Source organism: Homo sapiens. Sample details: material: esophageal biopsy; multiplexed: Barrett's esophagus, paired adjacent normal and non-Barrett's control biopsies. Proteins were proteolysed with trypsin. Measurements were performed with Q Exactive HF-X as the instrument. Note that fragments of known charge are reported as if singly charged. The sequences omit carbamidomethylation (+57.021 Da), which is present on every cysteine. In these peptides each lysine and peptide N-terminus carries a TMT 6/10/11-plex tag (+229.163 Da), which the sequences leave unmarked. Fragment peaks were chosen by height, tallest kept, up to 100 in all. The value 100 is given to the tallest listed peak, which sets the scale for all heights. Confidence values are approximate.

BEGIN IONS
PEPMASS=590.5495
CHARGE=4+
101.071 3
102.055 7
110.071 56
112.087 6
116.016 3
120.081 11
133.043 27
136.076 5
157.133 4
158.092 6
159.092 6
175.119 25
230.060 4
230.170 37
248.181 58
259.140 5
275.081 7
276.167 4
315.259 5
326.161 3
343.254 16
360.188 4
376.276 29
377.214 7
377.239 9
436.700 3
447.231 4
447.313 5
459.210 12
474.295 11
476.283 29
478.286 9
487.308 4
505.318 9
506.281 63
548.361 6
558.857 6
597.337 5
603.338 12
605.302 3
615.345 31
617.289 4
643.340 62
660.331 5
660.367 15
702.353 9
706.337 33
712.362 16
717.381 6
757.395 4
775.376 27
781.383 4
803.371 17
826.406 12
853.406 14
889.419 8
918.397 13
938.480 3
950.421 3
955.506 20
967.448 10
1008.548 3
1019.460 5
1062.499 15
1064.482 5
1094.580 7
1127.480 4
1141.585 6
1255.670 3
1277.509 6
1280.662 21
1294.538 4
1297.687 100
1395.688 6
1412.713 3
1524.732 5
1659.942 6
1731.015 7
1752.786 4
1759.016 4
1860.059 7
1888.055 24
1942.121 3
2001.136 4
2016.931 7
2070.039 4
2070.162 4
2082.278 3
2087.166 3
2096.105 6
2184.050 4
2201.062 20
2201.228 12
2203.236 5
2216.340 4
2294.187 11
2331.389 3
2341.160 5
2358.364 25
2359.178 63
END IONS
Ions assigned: 101.07 (immonium Q); 102.06 (immonium E); 112.09 (immonium R-17); 158.09 (y1-17); 159.09 (immonium W); 175.12 (y1); 230.17 (cleaved tag); 315.26 (a1); 343.25 (b1); 447.23 (y4); 474.30 (b2); 603.34 (b3); 605.30 (y6); 702.35 (y7); 717.38 (b4); 938.48 (y9-17); 955.51 (y9); 1062.50 (b7); 1094.58 (y10-17); 1280.66 (y11-17); 1297.69 (y11); 1395.69 (y12-17); 1412.71 (y12); 1524.73 (y13-17); 2016.93 (y17); 2359.18 (precursor)
Peptide: LMENTEDWRPRPGTGQSR
How sure: very high, 99%
Also possible: none
Mods: only the fixed ones
Formula: C96[13C]4H160N31[15N]O32S
Monoisotopic mass: 2358.1702 Da
Mass error: -0.5 ppm
Explained intensity: 32%
Bonds covered: 11 of 17
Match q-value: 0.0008
Taxon: Homo sapiens